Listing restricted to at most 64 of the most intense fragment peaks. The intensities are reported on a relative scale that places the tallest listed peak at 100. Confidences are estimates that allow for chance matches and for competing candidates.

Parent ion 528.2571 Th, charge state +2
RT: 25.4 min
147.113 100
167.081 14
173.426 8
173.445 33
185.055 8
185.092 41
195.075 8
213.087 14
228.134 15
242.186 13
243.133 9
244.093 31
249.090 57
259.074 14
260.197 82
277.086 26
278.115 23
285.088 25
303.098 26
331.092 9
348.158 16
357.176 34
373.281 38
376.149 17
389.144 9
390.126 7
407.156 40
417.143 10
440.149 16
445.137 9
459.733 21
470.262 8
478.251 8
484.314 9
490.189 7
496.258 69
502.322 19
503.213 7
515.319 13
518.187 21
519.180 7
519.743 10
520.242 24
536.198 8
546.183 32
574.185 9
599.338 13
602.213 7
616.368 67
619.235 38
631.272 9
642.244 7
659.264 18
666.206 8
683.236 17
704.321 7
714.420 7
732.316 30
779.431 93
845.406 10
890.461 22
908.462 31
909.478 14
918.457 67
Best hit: M(+15.99)EYNELLK
Assignment confidence: confident, 99%
Elemental formula: C46H74N10O16S
Monoisotopic mass: 1054.5005 Da
Error: -0.8 ppm
Intensity explained: 65%
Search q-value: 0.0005
Source protein: L-lactate oxidase (CD630_12630, Q18BC8)
Protein positions: 1-8
Taxon: Clostridioides difficile
Measured neutral mass: 1054.500 Da
Residues the ladder does not order: M1-E2
Assignments:
147.113	y1
213.087	b2-64
242.186	y2-18
243.133	int EL
244.093	int NE
249.090	a2
259.074	b2-18
260.197	y2
277.086	b2
278.115	int YN
357.176	int NEL
373.281	y3
376.149	b3-64
389.144	int EYN-18
407.156	int EYN
440.149	b3
470.262	int NELL
484.314	y4-18
496.258	p-64^2+
502.322	y4
519.743	p-17^2+
520.242	int YNEL
536.198	int EYNE
599.338	y5-17
616.368	y5
619.235	b5-64
666.206	b5-17
683.236	b5
732.316	b6-64
779.431	y6
845.406	b7-64
890.461	y7-18

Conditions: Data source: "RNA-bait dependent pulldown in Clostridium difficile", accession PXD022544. Sample from Clostridioides difficile 630. Recorded for this sample: strain: 630; material: cell lysate; extract: RNA-bait pull-down eluate (streptavidin beads). Digestion protease: trypsin. Data were collected with HCD fragmentation on Orbitrap Fusion.